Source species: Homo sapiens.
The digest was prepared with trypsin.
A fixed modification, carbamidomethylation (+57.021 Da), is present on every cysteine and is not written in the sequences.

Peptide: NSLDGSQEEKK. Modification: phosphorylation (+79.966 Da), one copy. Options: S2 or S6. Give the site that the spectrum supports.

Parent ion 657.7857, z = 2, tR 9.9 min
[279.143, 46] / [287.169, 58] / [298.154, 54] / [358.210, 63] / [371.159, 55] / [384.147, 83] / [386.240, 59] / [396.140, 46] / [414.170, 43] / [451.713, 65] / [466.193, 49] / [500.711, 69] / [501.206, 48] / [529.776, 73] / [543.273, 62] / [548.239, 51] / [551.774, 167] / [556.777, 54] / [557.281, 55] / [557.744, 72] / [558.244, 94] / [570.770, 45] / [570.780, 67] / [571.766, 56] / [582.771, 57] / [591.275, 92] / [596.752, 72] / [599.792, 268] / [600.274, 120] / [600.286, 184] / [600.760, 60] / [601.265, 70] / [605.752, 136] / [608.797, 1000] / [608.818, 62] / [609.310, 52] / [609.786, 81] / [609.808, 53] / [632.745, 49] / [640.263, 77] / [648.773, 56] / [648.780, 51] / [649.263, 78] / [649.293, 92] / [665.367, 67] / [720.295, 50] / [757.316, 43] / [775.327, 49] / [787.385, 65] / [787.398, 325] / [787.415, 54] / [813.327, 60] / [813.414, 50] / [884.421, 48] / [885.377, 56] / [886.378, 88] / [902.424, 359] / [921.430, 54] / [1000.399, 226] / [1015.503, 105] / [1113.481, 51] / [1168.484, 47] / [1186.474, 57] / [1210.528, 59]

With the modification on S6 there is a fit to y(8)²⁺ at 500.711, y(7) at 885.377 and y(8) at 1000.399; with it on S2 there is not. The location is S6: NSLDGS[Phospho]QEEKK.

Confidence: almost certain, 99%
What each peak is:
885.377 → y(7)
1000.399 → y(8)
500.711 → y(8)²⁺
1113.481 → y(9)
600.760 → y(10)²⁺
386.240 → y(3)-H2O
787.398 → y(7)-H3PO4
902.424 → y(8)-H3PO4
451.713 → y(8)-H3PO4²⁺
1015.503 → y(9)-H3PO4
548.239 → y(9)-H2O²⁺
551.774 → y(10)-H3PO4²⁺
813.327 → b(8)-H3PO4
287.169 → a(3)
608.797 → prec-H3PO4²⁺
648.780 → prec-H2O²⁺
649.263 → prec-NH3²⁺
601.265 → y(10)²⁺ isotope